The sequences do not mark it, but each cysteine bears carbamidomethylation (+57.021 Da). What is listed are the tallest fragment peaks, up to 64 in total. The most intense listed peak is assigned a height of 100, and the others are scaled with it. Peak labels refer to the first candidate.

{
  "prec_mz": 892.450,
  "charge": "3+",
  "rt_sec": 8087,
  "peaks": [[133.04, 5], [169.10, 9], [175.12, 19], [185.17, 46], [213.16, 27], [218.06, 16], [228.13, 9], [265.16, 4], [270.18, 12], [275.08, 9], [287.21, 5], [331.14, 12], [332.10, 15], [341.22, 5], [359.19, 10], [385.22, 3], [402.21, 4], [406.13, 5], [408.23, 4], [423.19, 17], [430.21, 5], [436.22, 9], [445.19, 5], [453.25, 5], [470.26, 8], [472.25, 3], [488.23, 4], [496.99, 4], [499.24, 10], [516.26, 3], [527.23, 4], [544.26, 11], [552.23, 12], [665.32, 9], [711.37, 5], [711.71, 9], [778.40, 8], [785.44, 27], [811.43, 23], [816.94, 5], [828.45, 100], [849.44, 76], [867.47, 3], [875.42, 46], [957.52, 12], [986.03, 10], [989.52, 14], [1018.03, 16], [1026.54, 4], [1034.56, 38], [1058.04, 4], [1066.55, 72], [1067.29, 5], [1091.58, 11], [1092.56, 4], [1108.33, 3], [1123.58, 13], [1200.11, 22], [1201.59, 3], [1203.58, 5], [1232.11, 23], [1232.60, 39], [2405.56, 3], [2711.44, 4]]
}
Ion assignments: 133.04 imm. C(cam), 175.12 y1, 185.17 a2, 213.16 b2, 270.18 b3, 331.14 internal LGC, 332.10 internal GCN, 430.21 b4, 445.19 internal LGCN, 516.26 a5, 527.23 b5-NH3, 544.26 b5, 816.94 y15++, 867.47 y16++, 957.52 y18-CH4SO++, 986.03 y19-CH4SO++, 989.52 y18++, 1018.03 y19++, 1034.56 y20-CH4SO++, 1058.04 y20-NH3++, 1066.55 y20++, 1091.58 y21-CH4SO++, 1092.56 b11-CH4SO, 1123.58 y21++, 1203.58 y22++, 1232.11 y23++, 1232.60 y23++ 13C
Best candidate: VLGCNPGPM[Oxidation]TLQGTNTYLVGTGPRR (90%)
Modified residues: oxidation on M9 | Formula: C113H187N35O36S2 | Matched intensity: 46% | Bond coverage: 9 of 24 | From protein: Endoribonuclease LACTB2 (LACTB2, Q53H82) | Taxon: Homo sapiens

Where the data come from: Sample source (organism): Homo sapiens. Method study testing whether an ultra-tolerant (±500 Da) Sequest database search can assign the many unmatched MS/MS spectra in shotgun proteomics as peptides carrying known or unknown modifications. A deep HEK293T cell proteome dataset, fractionated into 12 fractions each acquired twice, served as test data. Sample conditions: strain: HEK293T; material: cells; method: Q Exactive, data-dependent MS/MS. The digesting enzyme was trypsin. Ions fragmented via HCD.